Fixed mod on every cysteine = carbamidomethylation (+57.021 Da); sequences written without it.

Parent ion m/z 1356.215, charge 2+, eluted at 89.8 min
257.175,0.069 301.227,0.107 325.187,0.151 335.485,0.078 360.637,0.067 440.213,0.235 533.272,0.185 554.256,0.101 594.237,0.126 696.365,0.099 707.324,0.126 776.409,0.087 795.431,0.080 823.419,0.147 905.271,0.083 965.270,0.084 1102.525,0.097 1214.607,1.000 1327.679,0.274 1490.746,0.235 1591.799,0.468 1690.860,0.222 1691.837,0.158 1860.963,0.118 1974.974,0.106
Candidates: {"IIAPINDNGLVTYLPLNDLEAWEK": "high"}
Modified residues: none
Calculated monoisotopic mass: 2710.4218 Da
Explained intensity: 66%
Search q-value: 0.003
Identified fragments: 1214.61 y10, 1591.80 y13, 1327.68 y11, 440.21 internal-PIND, 1490.75 y12, 1690.86 y14, 533.27 y4, 325.19 internal-PIN, 1860.96 y16, 554.26 internal-PINDN

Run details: Organism: Segatella baroniae B14. Sample conditions: strain: B14; material: cells; medium: M2-B. Proteins were subjected to digestion with trypsin. These are HCD spectra acquired on Q Exactive HF.